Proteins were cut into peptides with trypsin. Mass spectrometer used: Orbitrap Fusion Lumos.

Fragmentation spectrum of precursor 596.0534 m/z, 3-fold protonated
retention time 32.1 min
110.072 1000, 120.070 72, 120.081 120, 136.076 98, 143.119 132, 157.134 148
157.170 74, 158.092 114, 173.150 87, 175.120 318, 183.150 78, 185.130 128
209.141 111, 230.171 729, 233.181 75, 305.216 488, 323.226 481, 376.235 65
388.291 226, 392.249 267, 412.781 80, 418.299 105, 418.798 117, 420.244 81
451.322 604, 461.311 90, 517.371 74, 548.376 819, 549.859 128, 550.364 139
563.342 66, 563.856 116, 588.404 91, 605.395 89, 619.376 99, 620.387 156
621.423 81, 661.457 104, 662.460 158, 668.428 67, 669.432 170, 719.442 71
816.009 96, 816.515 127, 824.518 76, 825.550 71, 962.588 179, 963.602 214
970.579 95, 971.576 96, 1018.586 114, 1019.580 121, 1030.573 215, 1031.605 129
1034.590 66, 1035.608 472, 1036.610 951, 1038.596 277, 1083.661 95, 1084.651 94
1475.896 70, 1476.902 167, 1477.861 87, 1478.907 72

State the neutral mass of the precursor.
1785.138 Da, calculated as (m/z − 1.00728) × 3.

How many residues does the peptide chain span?
Length: 8 residues.

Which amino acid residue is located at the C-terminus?
K (lysine).

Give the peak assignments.
451.322	y1
548.376	y2
661.457	y3
962.588	y6
392.249	b1
412.781	b2++
461.311	b3++
563.342	b5++
668.428	b7++
120.081	immonium F
305.216	whole tag

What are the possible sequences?
(tmtpro)-SK(tmtpro)PGFLPK(tmtpro)
Est. probability: 0.99

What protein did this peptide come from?
Protein PRRC2C (Prrc2c, Q3TLH4), residues 1302 to 1309.